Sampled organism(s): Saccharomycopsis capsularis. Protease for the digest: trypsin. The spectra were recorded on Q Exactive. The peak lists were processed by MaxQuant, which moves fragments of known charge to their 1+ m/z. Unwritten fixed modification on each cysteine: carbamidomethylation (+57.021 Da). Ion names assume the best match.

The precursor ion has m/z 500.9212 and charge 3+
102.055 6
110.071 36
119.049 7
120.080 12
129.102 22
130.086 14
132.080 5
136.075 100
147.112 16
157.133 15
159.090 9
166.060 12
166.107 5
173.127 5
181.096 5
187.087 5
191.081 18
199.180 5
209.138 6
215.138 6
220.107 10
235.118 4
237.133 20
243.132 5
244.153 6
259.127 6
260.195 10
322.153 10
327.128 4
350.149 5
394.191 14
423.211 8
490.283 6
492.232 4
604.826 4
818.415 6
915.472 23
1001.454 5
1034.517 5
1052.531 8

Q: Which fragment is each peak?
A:
147.11 y1
260.20 y2
490.28 y4
818.42 y7
915.47 y8
1052.53 y9
350.15 b2
129.10 y1-H2O
130.09 y1-NH3
237.13 y4-NH3 2+
1034.52 y9-H2O
322.15 a2
215.14 internal EL-CO
235.12 internal HP
243.13 internal EL
327.13 internal PDN
423.21 internal WVH
102.06 imm E
110.07 imm H
136.08 imm Y
159.09 imm W

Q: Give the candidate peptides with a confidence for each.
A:
  YWVHPDNVTELK	99%

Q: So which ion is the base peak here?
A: The ion at m/z 136.075 is imm Y, corresponding to the immonium ion of tyrosine.

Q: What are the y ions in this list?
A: y1, y2, y4, y7, y8 and y9.

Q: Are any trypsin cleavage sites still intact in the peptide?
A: No missed sites.

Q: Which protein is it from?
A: Vacuolar transporter chaperone complex subunit 4 (DASC09_011570, A0AAV5QGT2, Saccharomycopsis crataegensis), residues 201 to 212.